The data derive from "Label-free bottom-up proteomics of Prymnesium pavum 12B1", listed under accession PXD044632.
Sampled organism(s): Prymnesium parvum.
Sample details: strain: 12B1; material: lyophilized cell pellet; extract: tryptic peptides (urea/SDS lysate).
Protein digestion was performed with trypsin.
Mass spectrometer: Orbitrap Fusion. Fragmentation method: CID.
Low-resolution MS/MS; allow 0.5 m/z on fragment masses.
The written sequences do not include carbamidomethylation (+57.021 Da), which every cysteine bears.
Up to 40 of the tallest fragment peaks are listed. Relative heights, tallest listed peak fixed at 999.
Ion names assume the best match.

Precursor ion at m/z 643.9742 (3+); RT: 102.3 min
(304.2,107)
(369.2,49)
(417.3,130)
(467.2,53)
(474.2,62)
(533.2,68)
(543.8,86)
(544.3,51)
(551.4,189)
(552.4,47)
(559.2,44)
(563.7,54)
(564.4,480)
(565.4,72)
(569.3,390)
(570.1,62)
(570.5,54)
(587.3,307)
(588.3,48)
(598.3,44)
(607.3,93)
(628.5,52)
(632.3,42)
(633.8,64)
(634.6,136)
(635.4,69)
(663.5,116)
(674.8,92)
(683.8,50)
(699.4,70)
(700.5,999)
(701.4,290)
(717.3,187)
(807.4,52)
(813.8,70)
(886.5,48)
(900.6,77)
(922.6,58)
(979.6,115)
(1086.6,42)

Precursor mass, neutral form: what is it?
A neutral mass of 1928.901 Da follows from (m/z − 1.00728) × 3.

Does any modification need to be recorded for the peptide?
No, nothing to report.

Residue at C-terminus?
R (arginine).

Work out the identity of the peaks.
564.4 y4, 717.3 b8, 634.6 b14++ or y12-NH3++, 417.3 y3, 663.5 y5, 979.6 y9, 304.2 y2, 607.3 y11++, 674.8 b15-H2O++, 565.4 y4 isotope, 533.2 b6, 467.2 b10-H2O++, 807.4 y7, 886.5 y17++

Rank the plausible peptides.
SASSEALASFGDGSVFIER (confidence 99%)

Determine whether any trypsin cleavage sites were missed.
Zero.

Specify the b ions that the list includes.
b6 and b8.

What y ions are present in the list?
y2, y3, y4, y5, y7, y9, y11 and y17.